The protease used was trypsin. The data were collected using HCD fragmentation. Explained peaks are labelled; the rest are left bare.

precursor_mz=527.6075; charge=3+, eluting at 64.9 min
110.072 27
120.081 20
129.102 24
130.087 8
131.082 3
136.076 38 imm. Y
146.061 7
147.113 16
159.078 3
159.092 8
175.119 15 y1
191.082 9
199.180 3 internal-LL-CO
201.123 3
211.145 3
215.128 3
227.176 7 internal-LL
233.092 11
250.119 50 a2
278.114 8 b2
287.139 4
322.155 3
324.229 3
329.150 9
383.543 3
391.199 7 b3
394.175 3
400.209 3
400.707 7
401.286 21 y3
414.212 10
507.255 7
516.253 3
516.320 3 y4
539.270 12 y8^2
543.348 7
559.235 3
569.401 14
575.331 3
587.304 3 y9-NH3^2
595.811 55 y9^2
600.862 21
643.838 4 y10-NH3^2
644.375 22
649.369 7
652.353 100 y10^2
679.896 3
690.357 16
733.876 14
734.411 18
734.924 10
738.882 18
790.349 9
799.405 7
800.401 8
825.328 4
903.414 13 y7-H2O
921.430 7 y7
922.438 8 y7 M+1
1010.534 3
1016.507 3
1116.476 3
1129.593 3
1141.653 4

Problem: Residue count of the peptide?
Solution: 12 residues in total.

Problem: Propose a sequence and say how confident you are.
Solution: NYLLRMC[Carbamidomethyl]NDLLR 0.99

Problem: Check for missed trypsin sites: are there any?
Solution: n = 1; after R5.